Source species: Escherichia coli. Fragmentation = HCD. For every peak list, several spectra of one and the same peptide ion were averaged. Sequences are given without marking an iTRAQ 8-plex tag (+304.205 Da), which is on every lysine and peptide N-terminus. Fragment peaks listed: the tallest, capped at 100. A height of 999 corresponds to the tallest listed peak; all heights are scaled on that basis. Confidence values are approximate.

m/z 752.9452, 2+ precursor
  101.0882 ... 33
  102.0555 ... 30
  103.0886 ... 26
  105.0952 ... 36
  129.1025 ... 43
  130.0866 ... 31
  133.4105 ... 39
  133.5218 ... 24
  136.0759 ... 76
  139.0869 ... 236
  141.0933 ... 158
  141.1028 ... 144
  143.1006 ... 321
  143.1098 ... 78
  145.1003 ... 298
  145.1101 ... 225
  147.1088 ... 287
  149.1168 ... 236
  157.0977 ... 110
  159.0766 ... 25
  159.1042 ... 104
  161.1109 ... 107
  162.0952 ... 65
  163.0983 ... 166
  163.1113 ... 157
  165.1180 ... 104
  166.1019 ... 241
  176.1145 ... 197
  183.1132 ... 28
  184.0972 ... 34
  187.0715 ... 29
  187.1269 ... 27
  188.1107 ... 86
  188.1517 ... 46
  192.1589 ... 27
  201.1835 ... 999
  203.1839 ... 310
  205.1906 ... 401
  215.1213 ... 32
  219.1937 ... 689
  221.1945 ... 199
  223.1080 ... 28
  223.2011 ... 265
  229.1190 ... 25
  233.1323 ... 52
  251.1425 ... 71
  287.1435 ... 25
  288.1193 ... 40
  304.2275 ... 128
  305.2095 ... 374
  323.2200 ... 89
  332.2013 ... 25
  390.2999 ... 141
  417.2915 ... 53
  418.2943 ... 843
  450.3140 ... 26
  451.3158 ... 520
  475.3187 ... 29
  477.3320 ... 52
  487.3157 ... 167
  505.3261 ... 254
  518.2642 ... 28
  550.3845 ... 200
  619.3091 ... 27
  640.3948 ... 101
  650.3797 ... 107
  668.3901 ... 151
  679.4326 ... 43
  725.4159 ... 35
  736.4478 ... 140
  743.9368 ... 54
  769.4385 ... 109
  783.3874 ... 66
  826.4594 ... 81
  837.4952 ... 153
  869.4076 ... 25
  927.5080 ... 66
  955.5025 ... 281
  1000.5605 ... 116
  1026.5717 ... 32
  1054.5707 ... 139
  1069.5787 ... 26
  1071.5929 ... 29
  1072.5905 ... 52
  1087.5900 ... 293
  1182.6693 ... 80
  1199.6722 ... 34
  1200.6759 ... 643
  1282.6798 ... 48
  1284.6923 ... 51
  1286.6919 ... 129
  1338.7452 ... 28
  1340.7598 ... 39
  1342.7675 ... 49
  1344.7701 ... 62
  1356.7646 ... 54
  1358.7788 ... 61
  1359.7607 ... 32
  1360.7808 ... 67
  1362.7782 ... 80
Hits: {"LSYTGEVK": 0.99}
PTMs: only the fixed ones
Calculated mass: 1503.8758 Da
Protein match: Transaldolase B (talB, P0A870)
Location: 263-270
Annotated peaks: y1 451.32; y2 550.38; y3 679.43; y4 736.45; y5 837.50; y6 1000.56; y7 1087.59; b1 418.29; b2 505.33; b3 668.39; b4 769.44; b5 826.46; b6 955.50; b7 1054.57; y7-18 1069.58; b2-18 487.32; b3-18 650.38; a1 390.30; a2 477.33; a3 640.39; a6 927.51; a7 1026.57; precursor-18^2+ 743.94; int(TGE) 288.12; E immonium 102.06; Y immonium 136.08; whole tag 305.21